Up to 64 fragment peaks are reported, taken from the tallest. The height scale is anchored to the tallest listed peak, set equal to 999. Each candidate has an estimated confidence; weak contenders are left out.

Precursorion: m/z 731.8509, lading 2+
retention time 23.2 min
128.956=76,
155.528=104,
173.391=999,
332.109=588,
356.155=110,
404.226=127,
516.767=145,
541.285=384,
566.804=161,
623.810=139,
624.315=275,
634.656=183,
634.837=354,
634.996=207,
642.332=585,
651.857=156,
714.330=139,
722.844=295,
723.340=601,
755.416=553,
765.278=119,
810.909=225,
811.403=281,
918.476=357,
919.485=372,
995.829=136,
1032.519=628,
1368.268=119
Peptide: TDDVNYLTHTQR (0.99)
Modified residues: none
Formula: C61H95N19O23
Precursor error: +1.7 ppm
Bond coverage: 8 of 11
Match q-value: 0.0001
Species: Ferrimicrobium acidiphilum
Measured neutral mass: 1461.687 Da
Peak assignments: 332.109 = b3, 404.226 = y3, 516.767 = y8++, 541.285 = y4, 623.810 = y10++, 624.315 = y5-H2O, 642.332 = y5, 722.844 = precursor-H2O++, 723.340 = precursor-NH3++, 755.416 = y6, 918.476 = y7, 919.485 = y7 M+1, 1032.519 = y8

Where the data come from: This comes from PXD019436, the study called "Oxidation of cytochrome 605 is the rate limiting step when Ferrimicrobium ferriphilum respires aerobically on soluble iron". The sample material stems from Ferrimicrobium acidiphilum DSM 19497. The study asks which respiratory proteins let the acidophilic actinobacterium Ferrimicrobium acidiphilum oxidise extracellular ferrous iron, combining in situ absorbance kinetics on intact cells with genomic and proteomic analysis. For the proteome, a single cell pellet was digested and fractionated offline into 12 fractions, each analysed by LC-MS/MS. Sample details: run type: fraction series; strain: DSM 19497; material: cells; fraction: basic reverse phase fraction 05. Enzymatic digestion was performed using trypsin. Spectra were acquired by HCD fragmentation; the instrument was Orbitrap Fusion.